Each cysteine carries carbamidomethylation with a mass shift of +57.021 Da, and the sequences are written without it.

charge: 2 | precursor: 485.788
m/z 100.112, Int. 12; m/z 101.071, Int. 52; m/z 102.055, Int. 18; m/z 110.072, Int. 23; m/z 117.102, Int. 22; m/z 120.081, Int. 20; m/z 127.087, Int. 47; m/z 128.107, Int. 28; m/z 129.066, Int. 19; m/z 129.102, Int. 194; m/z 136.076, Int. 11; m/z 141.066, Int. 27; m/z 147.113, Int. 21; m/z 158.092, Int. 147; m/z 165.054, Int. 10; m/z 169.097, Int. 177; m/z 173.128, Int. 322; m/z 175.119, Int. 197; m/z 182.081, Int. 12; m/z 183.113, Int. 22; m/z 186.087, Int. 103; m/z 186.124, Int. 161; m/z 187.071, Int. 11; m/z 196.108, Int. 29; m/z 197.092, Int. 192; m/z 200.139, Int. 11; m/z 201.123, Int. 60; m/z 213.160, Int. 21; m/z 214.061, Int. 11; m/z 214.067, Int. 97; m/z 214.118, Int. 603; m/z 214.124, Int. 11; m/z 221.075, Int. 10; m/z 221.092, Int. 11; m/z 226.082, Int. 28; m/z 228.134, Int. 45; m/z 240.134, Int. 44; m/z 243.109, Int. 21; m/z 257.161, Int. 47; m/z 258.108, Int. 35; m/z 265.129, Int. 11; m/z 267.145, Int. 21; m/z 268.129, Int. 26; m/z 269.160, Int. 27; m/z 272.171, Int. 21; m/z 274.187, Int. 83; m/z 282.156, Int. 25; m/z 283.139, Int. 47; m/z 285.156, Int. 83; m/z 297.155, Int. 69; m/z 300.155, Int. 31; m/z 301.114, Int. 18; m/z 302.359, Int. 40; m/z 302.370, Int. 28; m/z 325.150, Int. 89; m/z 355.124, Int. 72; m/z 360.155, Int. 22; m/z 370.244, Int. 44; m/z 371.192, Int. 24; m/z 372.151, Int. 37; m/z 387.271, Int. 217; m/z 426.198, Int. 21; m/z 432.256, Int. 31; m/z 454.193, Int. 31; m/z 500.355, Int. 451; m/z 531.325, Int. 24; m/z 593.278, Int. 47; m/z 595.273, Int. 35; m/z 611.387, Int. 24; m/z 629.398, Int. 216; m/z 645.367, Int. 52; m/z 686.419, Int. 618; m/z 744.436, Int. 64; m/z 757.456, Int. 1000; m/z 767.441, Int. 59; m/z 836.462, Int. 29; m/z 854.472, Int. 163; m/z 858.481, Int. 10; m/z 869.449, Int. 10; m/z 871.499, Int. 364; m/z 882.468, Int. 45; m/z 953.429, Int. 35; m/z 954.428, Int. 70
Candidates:
- VNAGEIIVR, probability 0.99
Modified residues: none; Molecular formula: C42H75N13O13; Calculated monoisotopic mass: 969.5607 Da; Cleavages seen: 8 of 8; Source protein: Large ribosomal subunit protein bL27 (rpmA, Q5ZS69); Protein positions: 31-39; Residues whose order the peaks leave open: none
Fragment matches: int(AG-CO) (101.07), E immonium (102.06), int(AG) (129.07), y1-NH3 (158.09), y1 (175.12), int(NA) (186.09), a2 (186.12), int(GE) (187.07), b2-H2O (196.11), b2-NH3 (197.09), int(IV) (213.16), b2 (214.12), int(NAG) (243.11), a3 (257.16), int(AGE) (258.11), b3-H2O (267.15), b3-NH3 (268.13), y2 (274.19), b3 (285.16), int(GEI) (300.16), b4-NH3 (325.15), y3-NH3 (370.24), int(AGEI) (371.19), int(NAGE) (372.15), y3 (387.27), b5-NH3 (454.19), y4 (500.36), y5-H2O (611.39), y5 (629.40), y6 (686.42), y7 (757.46), y8-NH3 (854.47), y8 (871.50)

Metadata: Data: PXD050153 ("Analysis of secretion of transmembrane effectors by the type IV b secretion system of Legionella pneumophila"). The sample was taken from Legionella pneumophila. The sample was digested using trypsin. Spectra were recorded on Q Exactive using HCD fragmentation.